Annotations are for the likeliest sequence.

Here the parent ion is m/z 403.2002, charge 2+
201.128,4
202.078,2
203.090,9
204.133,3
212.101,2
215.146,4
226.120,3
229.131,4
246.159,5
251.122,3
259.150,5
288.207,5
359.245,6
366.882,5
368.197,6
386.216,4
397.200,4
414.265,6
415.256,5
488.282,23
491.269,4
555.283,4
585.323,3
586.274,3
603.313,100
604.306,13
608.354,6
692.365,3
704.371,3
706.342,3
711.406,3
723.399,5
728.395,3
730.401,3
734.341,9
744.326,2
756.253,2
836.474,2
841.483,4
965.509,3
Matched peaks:
- 288.207: y(2)
- 488.282: y(4)
- 603.313: y(5)
- 734.341: y(6)
- 586.274: y(5)-NH3
Top candidate: AMDAELR - 90%
PTMs: none
Calculated monoisotopic mass: 804.3800 Da
Matched intensity: 48%
Bonds covered: 4 of 6
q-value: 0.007
Order not fixed by the main ion series: A4-E5, L6-R7

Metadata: The sample was taken from Oncorhynchus mykiss. Sample conditions: material: posterior intestinal mucosa; treatment: Yersinia ruckeri biotype 2 (A7959-11) bath exposure; time: 3 days post exposure; extract: FASP tryptic digest. Digestion of the proteins employed trypsin. Recorded on TripleTOF 5600.